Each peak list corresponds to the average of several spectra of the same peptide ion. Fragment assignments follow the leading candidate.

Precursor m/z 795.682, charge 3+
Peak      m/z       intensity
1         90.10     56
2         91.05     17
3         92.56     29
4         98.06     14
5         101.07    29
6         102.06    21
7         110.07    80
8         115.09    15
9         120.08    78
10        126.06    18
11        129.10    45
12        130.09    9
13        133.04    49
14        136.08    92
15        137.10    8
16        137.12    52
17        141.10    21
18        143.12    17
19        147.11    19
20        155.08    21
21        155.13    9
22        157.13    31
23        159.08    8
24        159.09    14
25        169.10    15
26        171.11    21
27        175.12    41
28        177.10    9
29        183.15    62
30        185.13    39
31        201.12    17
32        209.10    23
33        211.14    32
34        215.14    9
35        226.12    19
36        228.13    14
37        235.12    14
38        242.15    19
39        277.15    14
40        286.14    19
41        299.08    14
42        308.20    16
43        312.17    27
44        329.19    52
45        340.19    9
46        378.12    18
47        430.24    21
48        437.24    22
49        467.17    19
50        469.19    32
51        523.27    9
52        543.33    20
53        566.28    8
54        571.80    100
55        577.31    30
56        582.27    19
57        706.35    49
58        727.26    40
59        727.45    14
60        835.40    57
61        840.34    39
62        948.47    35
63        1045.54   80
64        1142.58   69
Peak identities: 175.12 = y1 +R | 329.19 = y3 +PG | 430.24 = y4 +T | 577.31 = y5 +F | 706.35 = y6 +E | 835.40 = y7 +E | 948.47 = y8 +L | 1045.54 = y9 +P | 523.27 = y9++ | 1142.58 = y10 +P | 571.80 = y10++ | 378.12 = b3 +C[Pyro-carbamidomethyl]PH | 312.17 = y3-NH3 | 141.10 = internal AP-CO | 155.08 = internal PG | 159.08 = internal SA | 169.10 = internal AP | 183.15 = internal PL-CO | 209.10 = internal HA | 211.14 = internal PL | 235.12 = internal PH | 308.20 = internal PPL | 340.19 = internal PLE | 437.24 = internal PPLE | 566.28 = internal PPLEE | 102.06 = imm(E) | 110.07 = imm(H) | 120.08 = imm(F) | 133.04 = imm(C(cam))
Possible peptides:
#1 C[Pyro-carbamidomethyl]PHAM[Oxidation]EIC[Carbamidomethyl]SSAPPLEEFTPGR - 0.99
Mods: cyclised carbamidomethylation on C1, oxidation on M5 and carbamidomethylation on C8
Intensity explained: 56%
Bonds covered: 10 of 20
Protein match: Oligopeptide transport ATP-binding protein OppD (oppD, P76027)
Residues: 305-325
Organism: Escherichia coli
Residues whose order the peaks leave open: C1-H3, A4-A11, P19-G20

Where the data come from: Species sampled: Escherichia coli. Fragmentation type: HCD.